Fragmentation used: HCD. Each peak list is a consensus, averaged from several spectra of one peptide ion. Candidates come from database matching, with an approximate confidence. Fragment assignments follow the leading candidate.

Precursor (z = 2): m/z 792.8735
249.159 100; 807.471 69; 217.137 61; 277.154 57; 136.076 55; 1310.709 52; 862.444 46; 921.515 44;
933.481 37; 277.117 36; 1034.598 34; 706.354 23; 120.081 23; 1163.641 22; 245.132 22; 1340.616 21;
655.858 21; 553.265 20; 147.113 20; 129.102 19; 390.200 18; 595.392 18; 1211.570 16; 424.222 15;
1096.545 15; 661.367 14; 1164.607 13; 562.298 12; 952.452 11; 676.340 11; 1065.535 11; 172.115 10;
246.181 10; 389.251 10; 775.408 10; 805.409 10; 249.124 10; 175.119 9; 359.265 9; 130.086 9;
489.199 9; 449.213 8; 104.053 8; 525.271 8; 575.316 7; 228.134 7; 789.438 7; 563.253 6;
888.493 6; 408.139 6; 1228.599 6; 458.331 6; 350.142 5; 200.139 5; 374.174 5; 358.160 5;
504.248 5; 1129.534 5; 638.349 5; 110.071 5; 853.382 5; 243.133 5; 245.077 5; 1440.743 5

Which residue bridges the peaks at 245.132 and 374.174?
The gap equals 129.042 and corresponds to glutamate (E), which has a residue mass of 129.043.

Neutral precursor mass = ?
1583.732 Da, where the mass equals 2 times (m/z − 1.00728).

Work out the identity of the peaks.
M immonium: 104.053
Y immonium: 136.076
y1: 175.119
a2: 217.137
internal AGV: 228.134
b2: 245.132
internal IED: 358.160
b3: 374.174
y3: 389.251
internal EDY: 408.139
b4: 489.199
y5: 575.316
y6: 706.354
y8: 862.444
y9: 933.481
y10: 1096.545
y11: 1211.570
y12: 1340.616

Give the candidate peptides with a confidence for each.
MIEDYAGVMADTIR (0.99)

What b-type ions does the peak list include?
b2, b3 and b4.

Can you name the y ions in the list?
y1, y3, y5, y6, y8, y9, y10, y11 and y12.

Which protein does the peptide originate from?
Protein FixB (fixB, P31574), residues 63 to 76.

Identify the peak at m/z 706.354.
What appears at m/z 706.354 is y6, namely the last 6 residues (MADTIR), charge 1+.